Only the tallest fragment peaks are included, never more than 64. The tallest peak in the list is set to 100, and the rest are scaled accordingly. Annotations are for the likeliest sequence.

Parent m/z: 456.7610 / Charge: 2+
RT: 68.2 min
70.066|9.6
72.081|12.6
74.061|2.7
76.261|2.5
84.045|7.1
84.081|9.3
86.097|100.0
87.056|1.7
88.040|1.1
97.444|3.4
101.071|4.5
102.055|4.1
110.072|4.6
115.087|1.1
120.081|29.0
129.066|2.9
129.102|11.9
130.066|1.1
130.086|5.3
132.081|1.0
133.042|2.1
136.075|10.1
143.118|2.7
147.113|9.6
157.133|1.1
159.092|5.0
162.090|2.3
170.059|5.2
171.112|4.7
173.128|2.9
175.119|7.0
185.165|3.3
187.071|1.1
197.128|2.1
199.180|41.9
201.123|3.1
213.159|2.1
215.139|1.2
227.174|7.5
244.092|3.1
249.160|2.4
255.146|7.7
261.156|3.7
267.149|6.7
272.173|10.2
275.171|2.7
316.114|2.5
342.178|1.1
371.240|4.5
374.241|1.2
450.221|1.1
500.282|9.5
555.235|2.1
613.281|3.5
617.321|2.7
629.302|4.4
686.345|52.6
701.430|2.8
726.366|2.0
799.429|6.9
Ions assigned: {"175.119": "y1 +R", "272.173": "y2 +P", "371.240": "y3 +V", "500.282": "y4 +E", "686.345": "y6 +GE", "799.429": "y7 +L", "227.174": "b2 +LL", "255.146": "y2-17", "199.180": "a2", "143.118": "int LG-28", "171.112": "int LG", "187.071": "int GE", "197.128": "int VP", "316.114": "int GEE", "70.066": "imm. P", "72.081": "imm. V", "84.045": "imm. E-18", "86.097": "imm. L/I", "102.055": "imm. E"}
Putative peptide: LLGEEVPR
Confidence: 0.99
Also possible: n/a
Precursor error: -0.2 ppm
Backbone bonds with an ion: 6 of 7
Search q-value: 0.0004
Protein's organism: Mus musculus
Precursor neutral mass: 911.507 Da

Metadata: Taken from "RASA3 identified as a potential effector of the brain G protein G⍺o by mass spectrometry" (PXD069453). The biological source of the sample is Mus musculus. Proteolytic enzyme: trypsin. The spectra come from Q Exactive Plus, and fragmentation was by HCD.